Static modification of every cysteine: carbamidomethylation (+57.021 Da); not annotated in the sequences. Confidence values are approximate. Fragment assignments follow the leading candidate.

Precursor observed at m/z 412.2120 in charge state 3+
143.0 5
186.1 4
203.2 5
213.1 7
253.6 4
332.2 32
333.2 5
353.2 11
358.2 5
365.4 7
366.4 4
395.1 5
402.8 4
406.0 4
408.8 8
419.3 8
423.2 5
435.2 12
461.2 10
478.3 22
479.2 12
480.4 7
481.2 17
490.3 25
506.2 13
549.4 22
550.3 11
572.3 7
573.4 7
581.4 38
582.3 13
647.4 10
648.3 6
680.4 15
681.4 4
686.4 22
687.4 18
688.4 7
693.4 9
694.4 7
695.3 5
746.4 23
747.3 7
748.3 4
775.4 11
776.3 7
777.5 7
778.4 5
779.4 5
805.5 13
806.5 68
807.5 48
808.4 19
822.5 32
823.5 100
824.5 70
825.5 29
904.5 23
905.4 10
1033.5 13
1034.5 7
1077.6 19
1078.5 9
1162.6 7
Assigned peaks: 419.3 = y3 +PFR; 506.2 = y4 +S; 490.3 = z4; 775.4 = z6 +WV; 904.5 = z7 +E; 1033.5 = z8 +E; 581.4 = z9++ +K; 186.1 = b2 +GK; 203.2 = c2 +GK; 332.2 = c3 +E; 461.2 = c4 +E; 647.4 = c5 +W; 746.4 = c6 +V; 1077.6 = c9 +SPF
Candidates, best first:
* GKEEWVSPFR: 0.99
Elemental formula: C57H83N15O16
Monoisotopic mass: 1233.6142 Da
Matched intensity: 24%
Cleavages seen: 8 of 9
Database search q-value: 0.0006
From protein: Uncharacterized protein YGR130C (YGR130C, P53278)
Protein positions: 49-58
Organism: Saccharomyces cerevisiae
Precursor neutral mass: 1233.614 Da
Stretches of unproven order: P8-F9

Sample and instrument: Origin (species): Saccharomyces cerevisiae. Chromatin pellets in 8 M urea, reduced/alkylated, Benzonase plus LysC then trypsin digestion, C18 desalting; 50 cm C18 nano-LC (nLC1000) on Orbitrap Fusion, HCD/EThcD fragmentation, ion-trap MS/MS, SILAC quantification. Sample conditions: material: chromatin fraction. For digestion, trypsin was used. MS instrument: Orbitrap Fusion | fragmentation: EThcD. Low-resolution MS/MS; allow 0.5 m/z on fragment masses.